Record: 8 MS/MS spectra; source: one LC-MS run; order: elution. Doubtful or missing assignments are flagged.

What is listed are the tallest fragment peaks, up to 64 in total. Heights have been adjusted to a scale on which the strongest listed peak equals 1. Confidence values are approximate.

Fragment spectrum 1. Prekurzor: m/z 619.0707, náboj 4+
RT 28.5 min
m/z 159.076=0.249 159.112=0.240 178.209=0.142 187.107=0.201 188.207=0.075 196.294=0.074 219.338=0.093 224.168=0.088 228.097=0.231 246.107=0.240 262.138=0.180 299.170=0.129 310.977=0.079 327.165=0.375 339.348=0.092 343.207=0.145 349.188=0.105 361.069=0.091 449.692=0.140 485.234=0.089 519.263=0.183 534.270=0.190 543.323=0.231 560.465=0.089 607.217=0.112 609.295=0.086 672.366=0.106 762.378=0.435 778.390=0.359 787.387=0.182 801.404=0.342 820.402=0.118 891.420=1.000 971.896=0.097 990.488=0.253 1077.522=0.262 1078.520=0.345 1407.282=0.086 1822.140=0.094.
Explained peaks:
mz,ion
343.207,y3
543.323,y5
672.366,y6
778.390,b14-H2O^2+
787.387,b14^2+
801.404,y7
Proposed sequence: KVSNEWHHLVGAQSVEEVTPAR (60%)
Probably mixed in: SASVEDINAAMK (2+, m/z 618.30): b2 159.076, b3 246.107, y3 349.188, y5 534.270, y7 762.378, y8 891.420, y9 990.488, y10 1077.522

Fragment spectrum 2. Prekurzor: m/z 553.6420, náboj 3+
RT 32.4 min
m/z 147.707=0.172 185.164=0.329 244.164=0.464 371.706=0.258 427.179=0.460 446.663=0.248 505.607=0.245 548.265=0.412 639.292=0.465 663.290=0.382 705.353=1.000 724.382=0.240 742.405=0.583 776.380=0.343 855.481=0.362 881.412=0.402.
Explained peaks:
mz,ion
185.164,a2
244.164,y2
371.706,b7^2+
705.353,y6
742.405,b7
855.481,b8
Proposed sequence: VLKGTENLVFNEAPK (90%)
Chemical formula: C75H123N19O23
Error: +0.2 ppm
Protein's organism: Mycolicibacterium smegmatis

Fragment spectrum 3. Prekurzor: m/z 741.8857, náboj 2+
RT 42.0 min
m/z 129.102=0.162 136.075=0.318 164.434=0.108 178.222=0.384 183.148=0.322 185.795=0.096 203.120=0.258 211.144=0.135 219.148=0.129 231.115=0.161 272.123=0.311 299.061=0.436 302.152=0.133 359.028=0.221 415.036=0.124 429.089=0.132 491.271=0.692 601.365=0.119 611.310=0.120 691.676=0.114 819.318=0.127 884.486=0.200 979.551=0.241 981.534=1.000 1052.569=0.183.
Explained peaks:
mz,ion
183.148,int. PI-CO
203.120,a2
211.144,int. PI
231.115,b2
272.123,int. AEA
302.152,b3
491.271,y9^2+
884.486,y8
981.534,y9
1052.569,y10
Proposed sequence: MVAEAPPIGELEAR (90%)
Chemical formula: C64H107N17O21S
Error: +1.4 ppm
Protein's organism: Mycolicibacterium smegmatis

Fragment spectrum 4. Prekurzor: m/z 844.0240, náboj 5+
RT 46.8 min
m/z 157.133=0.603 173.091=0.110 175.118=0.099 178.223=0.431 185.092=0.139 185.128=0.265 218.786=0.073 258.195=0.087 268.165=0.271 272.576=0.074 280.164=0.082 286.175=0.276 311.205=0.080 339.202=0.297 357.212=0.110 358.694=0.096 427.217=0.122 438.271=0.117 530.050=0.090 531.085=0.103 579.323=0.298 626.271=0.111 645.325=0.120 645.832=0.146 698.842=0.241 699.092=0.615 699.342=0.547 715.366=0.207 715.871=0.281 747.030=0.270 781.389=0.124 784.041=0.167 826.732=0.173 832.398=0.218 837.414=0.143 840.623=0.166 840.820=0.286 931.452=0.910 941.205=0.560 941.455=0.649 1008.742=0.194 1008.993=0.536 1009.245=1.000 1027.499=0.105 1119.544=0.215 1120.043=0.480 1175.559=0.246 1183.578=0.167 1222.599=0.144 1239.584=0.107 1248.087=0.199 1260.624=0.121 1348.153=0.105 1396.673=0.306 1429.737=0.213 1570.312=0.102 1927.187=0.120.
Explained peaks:
mz,ion
157.133,a2
175.118,y1
185.128,b2
268.165,b3-H2O
286.175,b3
339.202,b4-H2O
357.212,b4
358.694,y6^2+
427.217,int. PSIE
438.271,b5-H2O
579.323,y5
715.366,y13^2+
715.871,y13^2+ 13C
832.398,y23^3+
840.623,p-NH3^5+
840.820,p-NH3^5+ 13C
931.452,y26^3+
1119.544,y21^2+
1120.043,y21^2+ 13C
1183.578,y22^2+
1239.584,y23-NH3^2+
1248.087,y23^2+
1348.153,y25^2+
1396.673,y26^2+
1429.737,y13
Proposed sequence: ALTAVSDQTHITSVPSIEQGNNDSHAIGLGQMNLHGYLAR (90%)
Chemical formula: C179H287N55O61S
Error: +1.6 ppm
Protein's organism: Mycolicibacterium smegmatis

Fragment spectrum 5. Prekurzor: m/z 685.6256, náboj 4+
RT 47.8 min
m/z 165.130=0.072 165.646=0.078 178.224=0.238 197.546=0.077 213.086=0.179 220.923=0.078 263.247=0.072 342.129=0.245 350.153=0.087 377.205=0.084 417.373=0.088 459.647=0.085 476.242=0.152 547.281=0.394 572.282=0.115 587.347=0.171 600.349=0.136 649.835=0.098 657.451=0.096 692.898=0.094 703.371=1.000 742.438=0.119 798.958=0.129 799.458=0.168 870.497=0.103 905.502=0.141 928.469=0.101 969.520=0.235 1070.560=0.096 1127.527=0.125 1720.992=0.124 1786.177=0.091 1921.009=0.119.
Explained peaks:
mz,ion
213.086,int. PD
342.129,int. EPD
476.242,y5
547.281,y6
572.282,y12^2+
703.371,y8
798.958,b15^2+
799.458,b15^2+ 13C
969.520,b18^2+
1921.009,b18-NH3
Proposed sequence: KKEVTVLSLAEIGVEPDEVGVANAGSK (60%)

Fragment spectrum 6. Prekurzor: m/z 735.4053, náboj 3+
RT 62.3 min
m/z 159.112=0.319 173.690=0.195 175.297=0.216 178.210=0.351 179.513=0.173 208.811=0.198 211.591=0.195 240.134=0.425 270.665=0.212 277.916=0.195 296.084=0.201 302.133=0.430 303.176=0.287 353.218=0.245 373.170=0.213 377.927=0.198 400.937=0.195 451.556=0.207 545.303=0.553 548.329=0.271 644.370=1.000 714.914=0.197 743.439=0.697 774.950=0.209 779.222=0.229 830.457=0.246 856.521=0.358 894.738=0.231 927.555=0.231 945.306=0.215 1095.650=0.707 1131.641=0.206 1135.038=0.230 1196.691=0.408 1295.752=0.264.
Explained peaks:
mz,ion
159.112,a2
240.134,int. PAA
302.133,b3
303.176,y2
353.218,int. PGVV
373.170,b4
545.303,y4
548.329,y10^2+
644.370,y5
743.439,y6
774.950,y15^2+
856.521,y7
927.555,y8
1095.650,y10
1196.691,y11
1295.752,y12
Proposed sequence: SVDAPDAPGVVTPAALVVLEQR (99%)
Chemical formula: C97H162N26O32
Error: +4.2 ppm
Protein's organism: Mycolicibacterium smegmatis

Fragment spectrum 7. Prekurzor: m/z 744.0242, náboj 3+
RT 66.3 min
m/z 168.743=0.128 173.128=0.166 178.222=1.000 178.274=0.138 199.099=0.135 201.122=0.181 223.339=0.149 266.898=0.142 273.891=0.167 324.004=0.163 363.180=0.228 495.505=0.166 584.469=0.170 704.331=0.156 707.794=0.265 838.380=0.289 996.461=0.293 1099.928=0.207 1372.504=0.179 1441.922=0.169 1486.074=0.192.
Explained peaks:
mz,ion
173.128,a2
201.122,b2
363.180,y3
838.380,y7
996.461,y9
Proposed sequence: TVLDVGGGPGYFASAFEQAGMR (60%)

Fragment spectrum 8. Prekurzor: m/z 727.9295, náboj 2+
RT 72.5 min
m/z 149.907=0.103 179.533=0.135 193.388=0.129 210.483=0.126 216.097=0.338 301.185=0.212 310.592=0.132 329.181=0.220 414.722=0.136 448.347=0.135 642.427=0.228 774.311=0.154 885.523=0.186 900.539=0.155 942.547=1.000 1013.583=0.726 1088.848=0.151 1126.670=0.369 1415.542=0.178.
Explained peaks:
mz,ion
216.097,b3
301.185,a4
329.181,b4
642.427,y6
885.523,y8
942.547,y9
1013.583,y10
1126.670,y11
Proposed sequence: SAGLLAGGWLLGALR (90%)
Chemical formula: C67H111N19O17
Error: +2.7 ppm
Protein's organism: Mycolicibacterium smegmatis

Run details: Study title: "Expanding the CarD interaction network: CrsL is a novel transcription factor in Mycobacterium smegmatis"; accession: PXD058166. Material from Mycolicibacterium smegmatis was analysed. The sample: material: cells; genotype: wild type (untagged); time: stationary phase (24 h); medium: Middlebrook 7H9 with 0.2% glycerol and 0.05% Tween 80; extract: anti-FLAG immunoprecipitation eluate. Digested with trypsin. These are HCD spectra acquired on Orbitrap Fusion Lumos.